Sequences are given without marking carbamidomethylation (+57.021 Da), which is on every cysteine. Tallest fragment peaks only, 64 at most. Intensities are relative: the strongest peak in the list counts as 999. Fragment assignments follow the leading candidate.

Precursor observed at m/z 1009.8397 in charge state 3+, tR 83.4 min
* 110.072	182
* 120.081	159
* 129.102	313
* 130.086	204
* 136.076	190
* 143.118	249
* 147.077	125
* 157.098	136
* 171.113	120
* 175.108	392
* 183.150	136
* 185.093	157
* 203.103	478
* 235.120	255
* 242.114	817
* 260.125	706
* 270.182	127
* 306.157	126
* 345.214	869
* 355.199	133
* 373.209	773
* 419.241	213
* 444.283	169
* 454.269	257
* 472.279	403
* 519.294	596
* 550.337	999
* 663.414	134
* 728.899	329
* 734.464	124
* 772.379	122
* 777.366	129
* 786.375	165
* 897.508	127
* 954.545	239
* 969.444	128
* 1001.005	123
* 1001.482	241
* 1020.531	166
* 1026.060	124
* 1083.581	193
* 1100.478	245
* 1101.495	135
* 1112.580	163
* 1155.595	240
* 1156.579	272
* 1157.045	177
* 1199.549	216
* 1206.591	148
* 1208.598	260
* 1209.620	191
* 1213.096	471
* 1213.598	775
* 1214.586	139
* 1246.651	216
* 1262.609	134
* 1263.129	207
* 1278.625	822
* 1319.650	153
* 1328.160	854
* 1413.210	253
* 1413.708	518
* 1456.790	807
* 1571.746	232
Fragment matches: 110.07 = H immonium | 129.10 = internal-GV-CO | 136.08 = Y immonium | 143.12 = internal-GI-CO | 157.10 = internal-GV | 171.11 = internal-GI | 175.11 = a2 | 185.09 = b2-H2O | 203.10 = b2 | 235.12 = internal-PH | 242.11 = b3-H2O | 260.13 = b3 | 270.18 = internal-GIV | 306.16 = internal-PHA | 345.21 = a4 | 355.20 = b4-H2O | 373.21 = b4 | 419.24 = internal-ALPH | 444.28 = a5 | 454.27 = b5-H2O | 472.28 = b5 | 550.34 = y5 | 663.41 = y6 | 728.90 = y13²⁺ | 734.46 = y7 | 777.37 = b16-H2O²⁺ | 786.38 = b16²⁺ | 897.51 = y8 | 954.55 = y9 | 1026.06 = y19²⁺ | 1083.58 = y10 | 1155.60 = y22²⁺ | 1213.10 = y23²⁺ | 1213.60 = y23²⁺+i | 1246.65 = y11 | 1278.63 = y24²⁺ | 1328.16 = y25²⁺ | 1413.21 = y27²⁺ | 1413.71 = y27²⁺+i | 1456.79 = y13 | 1571.75 = b16
Call: TTGIVMDSGDGVTHTVPIYEGYALPHAIL
How sure: near certain
Other candidates: -
Modifications: none
Monoisotopic mass: 3026.5059 Da
Share of listed intensity explained: 77%
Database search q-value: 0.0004
Measured neutral mass: 3026.497 Da
Cleavage: one end was not made by the enzyme
Stretches of unproven order: S8-D10, G11-V16, P17-I18, P25-L29

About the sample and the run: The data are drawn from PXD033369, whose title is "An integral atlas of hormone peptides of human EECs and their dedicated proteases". The material is from Homo sapiens. Sample details: genotype: wild type. The proteins underwent trypsin digestion. These spectra were measured on Orbitrap Exploris 480.